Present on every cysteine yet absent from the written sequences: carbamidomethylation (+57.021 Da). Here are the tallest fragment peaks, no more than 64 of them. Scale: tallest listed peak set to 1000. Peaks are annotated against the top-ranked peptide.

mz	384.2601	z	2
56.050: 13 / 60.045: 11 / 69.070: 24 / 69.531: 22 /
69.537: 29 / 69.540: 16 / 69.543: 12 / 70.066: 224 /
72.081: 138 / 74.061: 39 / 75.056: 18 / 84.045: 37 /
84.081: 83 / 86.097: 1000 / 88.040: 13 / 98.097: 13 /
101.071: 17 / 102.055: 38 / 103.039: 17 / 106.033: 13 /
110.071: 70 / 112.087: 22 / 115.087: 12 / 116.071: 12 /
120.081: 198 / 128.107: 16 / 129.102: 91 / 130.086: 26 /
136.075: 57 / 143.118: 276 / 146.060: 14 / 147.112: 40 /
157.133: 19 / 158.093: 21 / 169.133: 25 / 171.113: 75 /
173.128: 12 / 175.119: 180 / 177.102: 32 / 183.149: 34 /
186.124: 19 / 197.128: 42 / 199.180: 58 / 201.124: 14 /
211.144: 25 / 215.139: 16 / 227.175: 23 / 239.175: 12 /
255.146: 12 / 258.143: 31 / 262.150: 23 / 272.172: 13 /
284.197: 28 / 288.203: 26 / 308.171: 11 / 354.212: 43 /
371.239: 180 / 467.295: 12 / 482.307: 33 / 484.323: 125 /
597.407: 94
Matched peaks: 175.119 -> y1 | 371.239 -> y3 | 484.323 -> y4 | 597.407 -> y5 | 171.113 -> b2 | 284.197 -> b3 | 158.093 -> y1-NH3 | 354.212 -> y3-NH3 | 467.295 -> y4-NH3 | 143.118 -> a2 | 169.133 -> int. PV-CO | 183.149 -> int. LP-CO | 197.128 -> int. PV | 199.180 -> int. LI-CO | 211.144 -> int. LP | 227.175 -> int. LI | 70.066 -> imm P | 72.081 -> imm V | 86.097 -> imm L/I | 112.087 -> imm R-NH3
Assignment: GLILPVR
Conf.: medium
Measured neutral mass: 766.506 Da

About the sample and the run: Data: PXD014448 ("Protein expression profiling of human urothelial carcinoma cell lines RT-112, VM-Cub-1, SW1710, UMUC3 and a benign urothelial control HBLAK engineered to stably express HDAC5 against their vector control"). This one is from Homo sapiens. Proteins were cut into peptides with trypsin. Mass spectrometer: Q Exactive. Fragmentation method: HCD.